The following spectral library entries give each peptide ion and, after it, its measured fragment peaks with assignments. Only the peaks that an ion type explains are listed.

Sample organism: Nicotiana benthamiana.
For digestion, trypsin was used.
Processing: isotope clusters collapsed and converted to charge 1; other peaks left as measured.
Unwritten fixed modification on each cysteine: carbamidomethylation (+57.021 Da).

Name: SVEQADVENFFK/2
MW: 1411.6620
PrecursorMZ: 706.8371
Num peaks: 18
101.071 23 Q immonium
102.055 58 E immonium
120.081 999 F immonium
129.102 54 y1-H2O
130.086 35 y1-NH3
147.113 110 y1
159.113 142 a2
187.107 72 b2
294.181 140 y2
555.293 27 y4
684.337 48 y5
783.404 41 y6
898.431 80 y7
969.467 115 y8
1079.517 20 y9-H2O
1080.505 27 y9-NH3
1097.525 37 y9
1226.569 52 y10
Estimated probability: 0.99

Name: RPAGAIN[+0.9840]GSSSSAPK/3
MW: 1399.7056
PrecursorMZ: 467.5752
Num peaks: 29
101.071 56 int. AG-CO
129.066 39 int. AG
129.102 209 y1-H2O
130.086 53 y1-NH3
145.061 66 int. GS
147.076 37 int. SS-CO
147.113 131 y1
173.056 48 int. N[+0.9840]G
175.071 40 int. SS
201.123 38 int. IN[+0.9840]-CO
226.156 29 y2-H2O
229.118 82 int. IN[+0.9840]
244.165 261 y2
315.202 27 y3
382.219 61 b4
402.236 43 y4
418.192 41 y9++
425.261 237 a5
453.257 999 b5
489.267 152 y5
538.346 230 a6
566.340 313 b6
576.298 158 y6
663.331 149 y7
681.367 29 b7
720.348 106 y8
738.392 60 b8
817.369 109 y9-H2O
835.379 538 y9
Estimated probability: 0.99